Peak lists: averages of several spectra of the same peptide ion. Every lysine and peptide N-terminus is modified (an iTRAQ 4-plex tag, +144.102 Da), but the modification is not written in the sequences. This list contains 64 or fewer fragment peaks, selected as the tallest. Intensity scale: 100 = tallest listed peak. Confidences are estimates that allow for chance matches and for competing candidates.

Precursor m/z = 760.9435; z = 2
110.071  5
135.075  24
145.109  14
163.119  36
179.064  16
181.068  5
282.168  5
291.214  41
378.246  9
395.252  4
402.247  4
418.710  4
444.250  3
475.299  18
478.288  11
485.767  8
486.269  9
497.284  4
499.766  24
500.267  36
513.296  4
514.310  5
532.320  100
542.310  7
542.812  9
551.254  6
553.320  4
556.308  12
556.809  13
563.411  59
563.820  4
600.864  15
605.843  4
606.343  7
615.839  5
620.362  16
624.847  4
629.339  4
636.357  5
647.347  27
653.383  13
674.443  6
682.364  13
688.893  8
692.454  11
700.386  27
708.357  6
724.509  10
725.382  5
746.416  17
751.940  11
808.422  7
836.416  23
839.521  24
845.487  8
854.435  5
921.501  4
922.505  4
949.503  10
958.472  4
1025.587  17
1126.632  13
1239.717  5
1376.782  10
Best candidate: HLTGEFEKK - confident
Molecular formula: C61[13C]9H113N16[15N]3O18; Calculated monoisotopic mass: 1519.8724 Da; Matched intensity: 32%; Order not shown by the fragments: none
What each peak is:
mz,ion
563.411,y2
291.214,y1
839.521,y4
1025.587,y6
620.362,y8++
145.109,tag ion
682.364,b5
1126.632,y7
692.454,y3
751.940,precursor-H2O++
478.288,b3-H2O
674.443,y3-H2O
282.168,b1
1239.717,y8
615.839,b8++
110.071,immonium H
395.252,b2
563.820,y7++
553.320,b4
513.296,y6++
958.472,b7

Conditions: Species: Plasmodium falciparum. Which fragmentation method? HCD.